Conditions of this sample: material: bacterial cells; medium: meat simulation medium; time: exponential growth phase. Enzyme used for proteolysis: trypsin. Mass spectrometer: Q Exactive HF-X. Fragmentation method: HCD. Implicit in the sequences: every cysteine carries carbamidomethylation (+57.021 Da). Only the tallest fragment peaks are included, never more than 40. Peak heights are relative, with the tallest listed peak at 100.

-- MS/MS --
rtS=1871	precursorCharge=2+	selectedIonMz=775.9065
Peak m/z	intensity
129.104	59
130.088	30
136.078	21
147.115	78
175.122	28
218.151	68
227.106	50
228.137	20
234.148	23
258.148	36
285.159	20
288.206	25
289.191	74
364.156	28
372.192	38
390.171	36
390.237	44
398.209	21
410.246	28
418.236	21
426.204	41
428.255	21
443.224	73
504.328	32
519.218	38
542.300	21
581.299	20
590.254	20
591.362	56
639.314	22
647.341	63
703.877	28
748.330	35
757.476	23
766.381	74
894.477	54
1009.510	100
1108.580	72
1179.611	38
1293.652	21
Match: SGLNAVDKGQYEAAK - 0.99
Monoisotopic mass: 1549.7736 Da
From protein: Amino acid ABC transporter permease (artQ, A0A1D2KYQ7)
Location: 113-127
Taxon: Brochothrix thermosphacta
Neutral mass: 1549.798 Da
Residues whose order the peaks leave open: S1-G2, G9-Q10
Peaks accounted for:
129.104 y1-H2O
130.088 y1-NH3
136.078 Y immonium
147.115 y1
218.151 y2
228.137 int. LN
258.148 b3
285.159 int. GLN
289.191 y3
364.156 int. YEA
372.192 b4
418.236 y4
426.204 b5-NH3
443.224 b5
542.300 b6
581.299 y5
639.314 b7-H2O
647.341 y12(2+)
703.877 y13(2+)
766.381 y7
894.477 y8
1009.510 y9
1108.580 y10
1179.611 y11
1293.652 y12